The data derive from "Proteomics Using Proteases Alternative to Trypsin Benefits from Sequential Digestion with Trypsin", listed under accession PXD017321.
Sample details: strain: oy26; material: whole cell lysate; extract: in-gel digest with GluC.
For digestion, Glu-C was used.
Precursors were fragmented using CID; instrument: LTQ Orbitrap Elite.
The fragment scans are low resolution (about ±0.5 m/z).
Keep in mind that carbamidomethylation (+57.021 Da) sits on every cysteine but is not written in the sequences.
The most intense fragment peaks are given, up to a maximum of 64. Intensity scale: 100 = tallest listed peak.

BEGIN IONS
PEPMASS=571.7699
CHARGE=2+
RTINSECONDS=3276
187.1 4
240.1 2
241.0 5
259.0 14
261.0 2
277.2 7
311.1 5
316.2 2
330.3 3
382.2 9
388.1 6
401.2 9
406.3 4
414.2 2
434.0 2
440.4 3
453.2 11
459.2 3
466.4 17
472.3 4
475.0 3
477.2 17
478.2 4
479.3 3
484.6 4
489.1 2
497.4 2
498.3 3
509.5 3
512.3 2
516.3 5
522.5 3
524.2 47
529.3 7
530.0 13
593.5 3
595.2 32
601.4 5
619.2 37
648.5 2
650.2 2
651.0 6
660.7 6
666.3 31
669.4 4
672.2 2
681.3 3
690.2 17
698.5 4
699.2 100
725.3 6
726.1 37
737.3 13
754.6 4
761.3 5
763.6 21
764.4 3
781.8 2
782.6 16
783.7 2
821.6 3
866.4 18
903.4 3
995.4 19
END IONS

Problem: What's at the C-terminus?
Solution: Glutamate, E.

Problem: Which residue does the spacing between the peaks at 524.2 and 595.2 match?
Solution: The step is 71.0; alanine (A) has residue mass 71.0 and matches it.

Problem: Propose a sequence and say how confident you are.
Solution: (pyro)-QKAAAAAAAEEE (very high)

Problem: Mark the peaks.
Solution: 277.2 y(2) +EE, 477.2 y(4) +AE, 619.2 y(6) +AA, 690.2 y(7) +A, 761.3 y(8) +A, 903.4 y(10) +AA, 240.1 b(2) +(pyro)-QK, 311.1 b(3) +A, 382.2 b(4) +A, 453.2 b(5) +A, 524.2 b(6) +A, 595.2 b(7) +A, 666.3 b(8) +A, 737.3 b(9) +A, 866.4 b(10) +E, 995.4 b(11) +E, 259.0 y(2)-H2O, 388.1 y(3)-H2O, 672.2 y(7)-H2O, 478.2 y(4) isotope

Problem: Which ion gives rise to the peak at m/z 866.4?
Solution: Ion b(10) is the peak at m/z 866.4: the first 10 residues (QKAAAAAAAE), charge 1+.